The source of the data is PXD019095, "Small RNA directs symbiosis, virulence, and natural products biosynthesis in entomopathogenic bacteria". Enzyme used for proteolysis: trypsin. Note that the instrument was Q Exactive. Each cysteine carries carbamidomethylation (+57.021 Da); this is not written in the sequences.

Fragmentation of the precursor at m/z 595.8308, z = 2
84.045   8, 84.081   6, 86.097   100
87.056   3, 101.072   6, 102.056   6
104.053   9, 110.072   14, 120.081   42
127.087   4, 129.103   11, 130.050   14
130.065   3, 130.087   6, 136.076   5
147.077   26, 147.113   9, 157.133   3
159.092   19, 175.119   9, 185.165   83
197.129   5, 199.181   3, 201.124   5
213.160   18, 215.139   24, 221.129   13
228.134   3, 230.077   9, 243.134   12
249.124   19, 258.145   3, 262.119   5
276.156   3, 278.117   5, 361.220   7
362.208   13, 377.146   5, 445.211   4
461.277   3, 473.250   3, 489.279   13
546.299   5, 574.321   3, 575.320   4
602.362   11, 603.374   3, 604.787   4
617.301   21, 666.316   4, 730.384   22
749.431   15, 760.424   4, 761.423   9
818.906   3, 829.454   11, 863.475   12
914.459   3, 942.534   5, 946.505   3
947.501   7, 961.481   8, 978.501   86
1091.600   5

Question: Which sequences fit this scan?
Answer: TFLVLGSPGGSR - secure, 99%

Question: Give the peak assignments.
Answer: immonium L/I (86.097), immonium F (120.081), y1 (175.119), a2 (221.129), b2 (249.124), int LGS (258.145), b3 (362.208), b4 (461.277), y5 (473.250), y7 (617.301), y8 (730.384), y9 (829.454), y10 (942.534)

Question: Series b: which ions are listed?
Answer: b2, b3 and b4.